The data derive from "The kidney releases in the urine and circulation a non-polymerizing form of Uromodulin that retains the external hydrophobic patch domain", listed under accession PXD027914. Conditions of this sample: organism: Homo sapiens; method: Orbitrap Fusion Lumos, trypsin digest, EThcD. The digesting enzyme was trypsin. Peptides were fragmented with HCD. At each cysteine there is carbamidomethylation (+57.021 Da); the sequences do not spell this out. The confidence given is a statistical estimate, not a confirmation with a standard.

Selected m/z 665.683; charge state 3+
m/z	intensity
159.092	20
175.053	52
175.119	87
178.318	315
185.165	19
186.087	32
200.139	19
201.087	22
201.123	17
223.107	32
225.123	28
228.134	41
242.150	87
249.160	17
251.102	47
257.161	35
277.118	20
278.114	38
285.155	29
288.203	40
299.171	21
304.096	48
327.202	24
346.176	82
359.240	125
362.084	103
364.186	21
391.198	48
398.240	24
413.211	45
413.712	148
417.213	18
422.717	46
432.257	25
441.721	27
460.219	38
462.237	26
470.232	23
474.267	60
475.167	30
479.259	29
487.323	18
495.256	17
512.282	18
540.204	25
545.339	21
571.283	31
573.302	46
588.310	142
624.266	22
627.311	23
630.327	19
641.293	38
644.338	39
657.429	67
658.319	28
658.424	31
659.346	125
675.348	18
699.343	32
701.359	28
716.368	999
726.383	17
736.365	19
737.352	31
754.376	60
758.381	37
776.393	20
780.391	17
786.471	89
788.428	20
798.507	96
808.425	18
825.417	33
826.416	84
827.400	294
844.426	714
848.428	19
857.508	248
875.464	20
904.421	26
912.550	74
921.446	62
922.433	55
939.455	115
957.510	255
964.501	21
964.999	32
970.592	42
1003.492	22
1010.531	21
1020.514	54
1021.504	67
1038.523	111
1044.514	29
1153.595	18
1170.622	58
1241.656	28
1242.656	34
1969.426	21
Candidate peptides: {"YSIYNLAGGVIQGANDALR": "almost certain, 99%"}
Mods: none
Molecular formula: C88H139N25O28
Precursor neutral mass: 1994.027 Da
Order not shown by the fragments: Y1-S2, Y4-N5
Annotated peaks:
- 175.119: y(1)
- 186.087: int(QG)
- 200.139: int(NL-CO)
- 201.123: int(SI)
- 223.107: a(2)
- 228.134: int(NL)
- 242.150: int(IQ)
- 251.102: b(2)
- 278.114: int(YN)
- 285.155: int(AGGV)
- 288.203: y(2)
- 299.171: int(NLA)
- 327.202: int(GGVI)
- 346.176: b(3)-H2O
- 359.240: y(3)
- 364.186: b(3)
- 391.198: int(IYN)
- 398.240: int(GVIQ)
- 413.712: y(8)-H2O++
- 422.717: y(8)++
- 462.237: int(YNLA)
- 474.267: y(4)
- 479.259: y(9)++
- 571.283: y(5)-NH3
- 588.310: y(5)
- 624.266: b(5)-NH3
- 641.293: b(5)
- 659.346: y(6)
- 699.343: y(7)-NH3
- 716.368: y(7)
- 726.383: y(15)-NH3++
- 736.365: b(6)-H2O
- 737.352: b(6)-NH3
- 754.376: b(6)
- 825.417: b(7)
- 826.416: y(8)-H2O
- 827.400: y(8)-NH3
- 844.426: y(8)
- 921.446: b(9)-H2O
- 922.433: b(9)-NH3
- 939.455: b(9)
- 957.510: y(9)
- 1010.531: a(10)
- 1020.514: b(10)-H2O
- 1021.504: b(10)-NH3
- 1038.523: b(10)
- 1153.595: y(12)-NH3
- 1170.622: y(12)
- 1241.656: y(13)
- 1242.656: y(13) 13C